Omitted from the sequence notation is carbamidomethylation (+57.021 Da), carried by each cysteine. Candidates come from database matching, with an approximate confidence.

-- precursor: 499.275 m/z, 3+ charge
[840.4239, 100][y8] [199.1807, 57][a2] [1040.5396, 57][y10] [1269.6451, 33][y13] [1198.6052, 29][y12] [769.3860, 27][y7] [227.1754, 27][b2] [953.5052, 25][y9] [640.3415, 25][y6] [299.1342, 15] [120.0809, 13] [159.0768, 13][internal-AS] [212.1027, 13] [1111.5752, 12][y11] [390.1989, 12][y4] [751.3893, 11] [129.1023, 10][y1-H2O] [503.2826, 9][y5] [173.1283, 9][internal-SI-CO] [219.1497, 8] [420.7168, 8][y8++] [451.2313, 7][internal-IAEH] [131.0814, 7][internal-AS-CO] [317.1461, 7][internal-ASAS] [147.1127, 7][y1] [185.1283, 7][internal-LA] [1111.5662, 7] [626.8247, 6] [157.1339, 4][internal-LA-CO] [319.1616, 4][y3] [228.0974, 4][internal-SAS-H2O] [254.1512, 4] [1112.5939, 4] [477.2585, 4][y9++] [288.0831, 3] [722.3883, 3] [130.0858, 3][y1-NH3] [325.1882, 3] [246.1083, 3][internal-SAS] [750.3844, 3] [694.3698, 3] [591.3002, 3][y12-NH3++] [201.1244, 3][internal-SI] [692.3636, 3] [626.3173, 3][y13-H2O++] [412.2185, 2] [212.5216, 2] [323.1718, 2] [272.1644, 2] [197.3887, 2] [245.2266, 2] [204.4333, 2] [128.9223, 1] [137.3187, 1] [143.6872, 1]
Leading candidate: ILASASIAEHLAGDK
ID confidence: firm, 99%
Other candidates: none in contention
Modified residues: none
Chemical formula: C65H110N18O22
Share of listed intensity explained: 81%
Backbone bonds with an ion: 12 of 14
Neutral mass: 1494.803 Da

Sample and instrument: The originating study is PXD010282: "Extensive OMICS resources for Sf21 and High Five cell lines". Species listed for the study: Spodoptera frugiperda and Trichoplusia ni. Digestion protease: trypsin. These are deconvoluted peaks, so an ion of higher charge, the precursor included, can appear at its 1+ m/z.